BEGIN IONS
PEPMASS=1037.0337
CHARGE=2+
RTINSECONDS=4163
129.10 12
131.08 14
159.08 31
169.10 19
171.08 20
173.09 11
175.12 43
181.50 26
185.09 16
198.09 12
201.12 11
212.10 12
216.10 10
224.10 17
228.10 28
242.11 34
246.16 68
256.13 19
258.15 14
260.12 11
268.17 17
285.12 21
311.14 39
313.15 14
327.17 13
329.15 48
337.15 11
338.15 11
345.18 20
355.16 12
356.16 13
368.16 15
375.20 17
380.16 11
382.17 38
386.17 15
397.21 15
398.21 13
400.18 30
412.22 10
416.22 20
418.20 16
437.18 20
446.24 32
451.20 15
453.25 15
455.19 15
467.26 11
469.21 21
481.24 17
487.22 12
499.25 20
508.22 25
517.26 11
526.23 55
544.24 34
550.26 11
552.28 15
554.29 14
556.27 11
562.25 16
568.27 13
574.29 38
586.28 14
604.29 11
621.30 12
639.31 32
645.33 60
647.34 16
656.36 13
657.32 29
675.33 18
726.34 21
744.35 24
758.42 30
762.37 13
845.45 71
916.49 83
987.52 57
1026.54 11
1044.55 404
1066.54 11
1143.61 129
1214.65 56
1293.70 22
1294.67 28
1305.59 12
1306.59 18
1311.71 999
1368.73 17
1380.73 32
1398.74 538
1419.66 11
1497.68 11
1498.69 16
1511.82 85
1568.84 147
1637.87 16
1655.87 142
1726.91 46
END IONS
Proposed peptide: SASTASGLSPAVGAASLAQAEAR [99%]
Modified residues: none
Elemental formula: C85H145N27O33
Explained intensity: 81%
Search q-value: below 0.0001
Protein: Transcription factor/nuclear export subunit 2 (TGME49_270930, S8F4P7)
Protein positions: 48-70
Organism: Toxoplasma gondii
Precursor neutral mass: 2072.053 Da
Order taken from the database: S1-A2, S3-T4
Peaks accounted for: 131.08: a2 | 159.08: b2 | 169.10: PA internal | 173.09: TA internal | 175.12: y1 | 185.09: SP internal | 198.09: ASG-H2O internal | 201.12: LS internal | 216.10: ASG internal | 228.10: b3-H2O | 242.11: AST-H2O internal | 246.16: y2 | 256.13: SPA internal | 258.15: SGL internal | 260.12: AST internal | 268.17: PAV internal | 329.15: b4-H2O | 345.18: SGLS internal | 375.20: y3 | 400.18: b5-H2O | 418.20: b5 | 446.24: y4 | 467.26: PAVGAA internal | 487.22: b6-H2O | 544.24: b7-H2O | 562.25: b7 | 574.29: y5 | 645.33: y6 | 656.36: y14 2+ | 657.32: b8-H2O | 675.33: b8 | 744.35: b9-H2O | 758.42: y7 | 762.37: b9 | 845.45: y8 | 916.49: y9 | 987.52: y10 | 1026.54: y11-H2O | 1044.55: y11 | 1143.61: y12 | 1214.65: y13 | 1293.70: y14-H2O | 1294.67: y14-NH3 | 1311.71: y14 | 1380.73: y15-H2O | 1398.74: y15 | 1511.82: y16 | 1568.84: y17 | 1637.87: y18-H2O | 1655.87: y18 | 1726.91: y19

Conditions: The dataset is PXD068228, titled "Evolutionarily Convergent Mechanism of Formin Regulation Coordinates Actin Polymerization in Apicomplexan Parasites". The sample is from Toxoplasma gondii ME49. The sample: strain: ME49; extract: in-gel tryptic digest. The digest was prepared with trypsin. For these measurements the instrument was Orbitrap Eclipse.